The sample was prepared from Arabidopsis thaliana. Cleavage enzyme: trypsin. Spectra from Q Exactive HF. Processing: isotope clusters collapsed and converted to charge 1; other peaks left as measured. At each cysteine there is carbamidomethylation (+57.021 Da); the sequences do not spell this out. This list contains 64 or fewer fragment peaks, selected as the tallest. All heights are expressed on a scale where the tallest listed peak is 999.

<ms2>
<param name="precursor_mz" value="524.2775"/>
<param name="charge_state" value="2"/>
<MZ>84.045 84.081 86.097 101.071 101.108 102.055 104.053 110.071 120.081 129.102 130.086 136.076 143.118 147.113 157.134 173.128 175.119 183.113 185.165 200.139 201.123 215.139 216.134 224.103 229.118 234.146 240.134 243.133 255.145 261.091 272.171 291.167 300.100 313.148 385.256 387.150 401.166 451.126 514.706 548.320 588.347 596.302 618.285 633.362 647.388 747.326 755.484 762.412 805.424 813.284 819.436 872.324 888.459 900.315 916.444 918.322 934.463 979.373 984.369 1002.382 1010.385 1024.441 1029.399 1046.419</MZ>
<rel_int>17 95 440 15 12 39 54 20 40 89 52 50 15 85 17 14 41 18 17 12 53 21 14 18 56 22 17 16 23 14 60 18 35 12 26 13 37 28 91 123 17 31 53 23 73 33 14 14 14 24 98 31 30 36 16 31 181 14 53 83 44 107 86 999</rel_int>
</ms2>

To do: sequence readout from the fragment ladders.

Given a precursor m/z of 524.2775 and a charge of 2+, the neutral mass equals 1046.540 Da.

y ladder as read from the C-terminus, with water plus a proton (19.018) as the base:
y1 175.119: +156.101 = R
y2 272.171: +97.052 = P
y3 385.256: +113.085 = L/I
y4 548.320: +163.064 = Y
y5 647.388: +99.068 = V
y6 762.412: +115.024 = D
y7 819.436: +57.024 = G
y8 934.463: +115.027 = possibly D
Subtracting the last y ion from MH+: 113.08 = L/I

b ladder (N-terminus first), start = proton (1.007):
b2 229.118: +228.111 = tentatively D + L/I, or E + V, or M + P, order unknown
b4 401.166: +172.048 = tentatively D + G, order unknown

Sequence with mass gaps: L[115.027]GDVYLPR. Any L could be I.

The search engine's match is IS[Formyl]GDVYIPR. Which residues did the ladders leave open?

115.027 = S[Formyl] (calculated 115.027)
The whole peptide comes to 1046.540 Da, against 1046.540 measured.

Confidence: 0.85
Not ruled out: [Formyl]-ISGDVYIPR - 0.05
Peak annotations under the best match: 86.097 (L/I immonium) | 136.076 (Y immonium) | 175.119 (y1) | 201.123 (a2) | 229.118 (b2) | 255.145 (y2-NH3) | 272.171 (y2) | 385.256 (y3) | 387.150 (S[Formyl]GDV internal) | 401.166 (b4) | 548.320 (y4) | 647.388 (y5) | 762.412 (y6) | 819.436 (y7) | 916.444 (y8-H2O) | 934.463 (y8)